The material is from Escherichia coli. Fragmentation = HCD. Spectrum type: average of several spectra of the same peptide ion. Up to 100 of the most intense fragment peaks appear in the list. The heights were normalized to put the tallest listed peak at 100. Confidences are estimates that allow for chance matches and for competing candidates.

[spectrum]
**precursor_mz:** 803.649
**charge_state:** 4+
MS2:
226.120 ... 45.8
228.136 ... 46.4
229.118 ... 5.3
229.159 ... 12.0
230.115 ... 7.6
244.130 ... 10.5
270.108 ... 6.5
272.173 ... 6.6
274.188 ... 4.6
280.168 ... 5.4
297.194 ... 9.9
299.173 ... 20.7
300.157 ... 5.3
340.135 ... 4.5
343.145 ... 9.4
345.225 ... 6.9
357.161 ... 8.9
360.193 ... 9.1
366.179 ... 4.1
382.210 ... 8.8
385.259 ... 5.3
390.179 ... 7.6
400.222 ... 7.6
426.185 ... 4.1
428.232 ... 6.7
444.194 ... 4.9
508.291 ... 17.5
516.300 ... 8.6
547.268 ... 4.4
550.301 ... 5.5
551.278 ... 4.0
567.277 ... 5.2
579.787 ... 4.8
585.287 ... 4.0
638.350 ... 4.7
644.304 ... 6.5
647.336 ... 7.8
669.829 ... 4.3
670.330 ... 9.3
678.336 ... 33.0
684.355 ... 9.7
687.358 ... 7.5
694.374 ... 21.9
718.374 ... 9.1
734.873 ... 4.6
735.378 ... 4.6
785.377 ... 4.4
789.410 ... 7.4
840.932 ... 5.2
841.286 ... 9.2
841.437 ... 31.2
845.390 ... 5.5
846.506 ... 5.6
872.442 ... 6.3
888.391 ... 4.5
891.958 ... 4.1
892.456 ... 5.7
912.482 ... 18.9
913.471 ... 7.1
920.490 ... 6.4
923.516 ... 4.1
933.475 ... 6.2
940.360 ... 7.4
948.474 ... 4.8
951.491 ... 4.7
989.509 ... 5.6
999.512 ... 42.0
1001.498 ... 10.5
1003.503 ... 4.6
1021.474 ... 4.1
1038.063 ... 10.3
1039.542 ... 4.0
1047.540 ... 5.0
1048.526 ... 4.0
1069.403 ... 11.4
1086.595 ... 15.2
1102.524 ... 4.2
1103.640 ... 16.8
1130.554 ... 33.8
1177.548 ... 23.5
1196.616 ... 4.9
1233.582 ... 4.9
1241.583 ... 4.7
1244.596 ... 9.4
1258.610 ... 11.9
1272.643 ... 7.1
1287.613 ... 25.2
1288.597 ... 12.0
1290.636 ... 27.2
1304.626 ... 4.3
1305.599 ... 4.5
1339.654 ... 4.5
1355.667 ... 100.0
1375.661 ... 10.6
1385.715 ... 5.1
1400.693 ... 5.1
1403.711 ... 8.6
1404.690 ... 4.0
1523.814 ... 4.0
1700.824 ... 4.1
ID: IAATMDNAQK[Trimethyl]GEIM[Oxidation]PNIPQMSAFWYAVR (moderate, 75%) or IAATM[Oxidation]DNAQK[Trimethyl]GEIMPNIPQMSAFWYAVR (very weak, 20%)
Peaks accounted for, taking the likeliest candidate: {"1355.667": "y11", "226.120": "int AAT-H2O", "999.512": "y8", "1130.554": "y9", "678.336": "y11^2", "841.437": "y6", "1177.548": "b22-NH3^2", "694.374": "y5", "912.482": "y7", "508.291": "y4", "1258.610": "y10", "244.130": "int AAT", "684.355": "b13-H2O^2", "357.161": "int PQM", "1272.643": "b12", "913.471": "y7 13C", "345.225": "y3", "872.442": "b16^2", "550.301": "int PNIPQ", "300.157": "int GEI", "1385.715": "b13", "444.194": "int PQMS", "1241.583": "y10-NH3", "274.188": "y2", "735.378": "y12^2 13C", "734.873": "y12^2", "669.829": "y11-NH3^2", "585.287": "b6-H2O"}